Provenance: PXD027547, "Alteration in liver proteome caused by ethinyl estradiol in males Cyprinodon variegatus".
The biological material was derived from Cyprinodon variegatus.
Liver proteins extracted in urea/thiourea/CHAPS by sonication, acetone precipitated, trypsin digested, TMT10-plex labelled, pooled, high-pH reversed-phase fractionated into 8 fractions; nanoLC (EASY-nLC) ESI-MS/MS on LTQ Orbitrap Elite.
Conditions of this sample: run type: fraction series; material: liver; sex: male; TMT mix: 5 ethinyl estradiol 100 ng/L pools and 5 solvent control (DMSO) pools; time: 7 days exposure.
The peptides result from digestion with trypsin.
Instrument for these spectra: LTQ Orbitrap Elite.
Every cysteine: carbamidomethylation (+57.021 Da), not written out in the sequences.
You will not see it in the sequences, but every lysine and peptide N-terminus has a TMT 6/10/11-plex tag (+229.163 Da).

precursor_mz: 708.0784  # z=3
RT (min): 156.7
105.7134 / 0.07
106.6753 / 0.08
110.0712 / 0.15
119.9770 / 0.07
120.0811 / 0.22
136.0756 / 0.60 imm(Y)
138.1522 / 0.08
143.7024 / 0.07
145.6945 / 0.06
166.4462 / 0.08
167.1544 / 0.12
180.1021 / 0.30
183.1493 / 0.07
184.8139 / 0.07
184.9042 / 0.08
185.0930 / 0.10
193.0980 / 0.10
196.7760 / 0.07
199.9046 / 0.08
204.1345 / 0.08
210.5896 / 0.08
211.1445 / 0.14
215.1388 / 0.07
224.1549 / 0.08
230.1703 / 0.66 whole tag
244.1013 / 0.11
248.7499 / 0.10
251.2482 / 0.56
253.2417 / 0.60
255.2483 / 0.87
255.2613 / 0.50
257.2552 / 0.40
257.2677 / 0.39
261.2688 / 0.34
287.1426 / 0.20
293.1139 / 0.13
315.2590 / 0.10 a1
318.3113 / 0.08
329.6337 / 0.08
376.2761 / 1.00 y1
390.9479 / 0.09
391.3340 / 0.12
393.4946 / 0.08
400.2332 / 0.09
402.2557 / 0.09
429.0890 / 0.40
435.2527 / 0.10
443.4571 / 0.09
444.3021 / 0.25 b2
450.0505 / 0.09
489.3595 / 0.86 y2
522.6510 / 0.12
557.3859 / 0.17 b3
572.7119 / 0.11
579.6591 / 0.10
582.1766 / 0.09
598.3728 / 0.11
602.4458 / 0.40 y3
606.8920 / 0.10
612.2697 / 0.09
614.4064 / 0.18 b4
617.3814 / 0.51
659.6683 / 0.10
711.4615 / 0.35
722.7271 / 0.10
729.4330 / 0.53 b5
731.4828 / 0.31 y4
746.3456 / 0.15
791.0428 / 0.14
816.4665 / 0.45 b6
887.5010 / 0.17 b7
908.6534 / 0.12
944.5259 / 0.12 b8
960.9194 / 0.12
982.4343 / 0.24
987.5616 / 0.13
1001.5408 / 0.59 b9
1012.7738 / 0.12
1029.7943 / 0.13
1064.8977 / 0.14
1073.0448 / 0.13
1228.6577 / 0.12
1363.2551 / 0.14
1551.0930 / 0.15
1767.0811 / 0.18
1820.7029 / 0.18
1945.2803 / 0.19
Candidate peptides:
1) LTLGDSAGGLGGYEILK, 0.99
Monoisotopic mass: 2121.2087 Da | Matched intensity: 35% | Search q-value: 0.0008 | Protein: Tumor necrosis factor receptor type 1-associated DEATH domain protein (A0A3Q2GCF0) | Position in protein: 47-63 | Protein's organism: Cyprinodon variegatus | Stretches of unproven order: L1-T2, L10-Y13